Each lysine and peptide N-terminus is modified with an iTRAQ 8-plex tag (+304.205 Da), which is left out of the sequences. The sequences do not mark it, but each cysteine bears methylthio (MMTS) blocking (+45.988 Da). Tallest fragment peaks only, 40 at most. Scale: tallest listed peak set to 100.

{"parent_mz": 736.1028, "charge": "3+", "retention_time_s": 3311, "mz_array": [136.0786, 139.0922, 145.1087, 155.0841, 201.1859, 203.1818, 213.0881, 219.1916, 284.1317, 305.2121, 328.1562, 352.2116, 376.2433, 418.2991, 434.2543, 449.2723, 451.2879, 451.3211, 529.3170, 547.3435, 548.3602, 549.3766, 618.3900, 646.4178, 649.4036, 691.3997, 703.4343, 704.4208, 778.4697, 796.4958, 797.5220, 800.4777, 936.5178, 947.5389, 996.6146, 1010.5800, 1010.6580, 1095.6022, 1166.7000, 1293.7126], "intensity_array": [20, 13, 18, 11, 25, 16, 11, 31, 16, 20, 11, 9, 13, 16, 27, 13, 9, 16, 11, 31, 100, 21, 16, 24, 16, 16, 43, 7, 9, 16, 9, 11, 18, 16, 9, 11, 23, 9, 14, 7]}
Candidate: ELVGPPLAETVFTPK
Probability: 0.99
Modified residues: only the fixed ones
Precursor mass error: -0.2 ppm
Bonds covered: 9 of 14
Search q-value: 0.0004
Species: Homo sapiens
Assigned peaks:
m/z 155.0841: GP internal
m/z 305.2121: whole tag
m/z 434.2543: b1
m/z 451.3211: y1
m/z 547.3435: b2
m/z 548.3602: y2
m/z 646.4178: b3
m/z 703.4343: b4
m/z 778.4697: y4-H2O
m/z 796.4958: y4
m/z 800.4777: b5
m/z 996.6146: y6
m/z 1293.7126: b10-H2O

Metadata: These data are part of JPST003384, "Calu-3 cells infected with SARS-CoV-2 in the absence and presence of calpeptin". The sample derives from Homo sapiens. Recorded for this sample: strain: Calu-3; material: cells. Enzyme: trypsin. The data come from TripleTOF 5600.